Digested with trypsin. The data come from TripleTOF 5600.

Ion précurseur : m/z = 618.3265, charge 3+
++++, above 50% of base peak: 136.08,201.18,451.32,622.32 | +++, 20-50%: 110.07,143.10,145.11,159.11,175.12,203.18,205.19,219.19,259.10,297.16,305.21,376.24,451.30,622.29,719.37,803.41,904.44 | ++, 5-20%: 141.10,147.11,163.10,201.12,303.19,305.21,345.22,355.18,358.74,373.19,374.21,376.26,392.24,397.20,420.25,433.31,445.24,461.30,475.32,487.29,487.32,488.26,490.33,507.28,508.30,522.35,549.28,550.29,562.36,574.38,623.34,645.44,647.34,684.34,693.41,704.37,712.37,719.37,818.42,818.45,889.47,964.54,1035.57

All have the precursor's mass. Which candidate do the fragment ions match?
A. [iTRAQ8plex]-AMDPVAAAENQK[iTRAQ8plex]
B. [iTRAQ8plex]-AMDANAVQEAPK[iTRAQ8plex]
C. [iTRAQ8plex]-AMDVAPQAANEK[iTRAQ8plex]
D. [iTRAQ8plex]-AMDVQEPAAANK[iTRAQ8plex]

The answer is A. Ion matches (b and y): 10 for A, 4 for B, 6 for C and 4 for D.

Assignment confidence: 99%
Peak assignments: b1 (376.26), y1-H2O (433.31), y1 (451.32), b2 (507.28), b3 (622.32), y3 (693.41), b4 (719.37), b5 (818.45), b6 (889.47), y6 (964.54), y7 (1035.57)